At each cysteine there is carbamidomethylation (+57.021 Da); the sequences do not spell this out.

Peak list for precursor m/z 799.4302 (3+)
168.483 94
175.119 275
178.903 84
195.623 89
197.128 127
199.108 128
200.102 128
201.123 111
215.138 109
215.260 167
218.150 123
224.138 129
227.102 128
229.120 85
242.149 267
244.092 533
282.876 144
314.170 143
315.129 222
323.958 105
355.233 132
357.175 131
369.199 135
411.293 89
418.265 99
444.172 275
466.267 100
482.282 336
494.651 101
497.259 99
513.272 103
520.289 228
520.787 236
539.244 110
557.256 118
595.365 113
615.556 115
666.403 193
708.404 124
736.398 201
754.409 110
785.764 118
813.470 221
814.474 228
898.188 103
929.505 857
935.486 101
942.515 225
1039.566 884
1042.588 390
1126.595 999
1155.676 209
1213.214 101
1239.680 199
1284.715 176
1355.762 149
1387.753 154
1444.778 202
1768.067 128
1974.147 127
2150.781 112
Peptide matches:
- QLLQDGVAQGFISPEFALLGHR (prob. 99%)
PTMs: none
Cleavages seen: 13 of 21
Protein match: Peptidoglycan recognition protein 5 (pglyrp5, A0A671V1U8)
Position in protein: 124-145
Neutral mass: 2395.269 Da
Order not fixed by the main ion series: Q1-L2, Q4-V7, A8-F11, G20-H21
What each peak is: y1 +R (175.119), y3 +GH (369.199), y4 +L (482.282), y5 +L (595.365), y6 +A (666.403), y7 +F (813.470), y8 +E (942.515), y9 +P (1039.566), y9^2 (520.289), y10 +S (1126.595), y11 +I (1239.680), b2 +QL (242.149), b3 +L (355.233), b7 (754.409), b2-H2O (224.138), b4-NH3 (466.267), b7-H2O (736.398), b9-H2O (935.486), PE-CO internal (199.108), AQ internal (200.102), IS internal (201.123), PE internal (227.102), QD internal (244.092), LQD internal (357.175), y9^2 13C (520.787), y7 13C (814.474)

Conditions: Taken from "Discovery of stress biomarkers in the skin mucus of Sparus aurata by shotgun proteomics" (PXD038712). Sampled organism(s): Sparus aurata. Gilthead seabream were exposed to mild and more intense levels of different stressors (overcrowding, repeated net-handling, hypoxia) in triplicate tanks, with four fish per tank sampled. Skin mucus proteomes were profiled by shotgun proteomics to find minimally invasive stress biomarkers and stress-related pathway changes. Recorded for this sample: material: skin mucus; treatment: hypoxia. The protein sample was treated with trypsin for digestion. Mass spectrometer used: Q Exactive.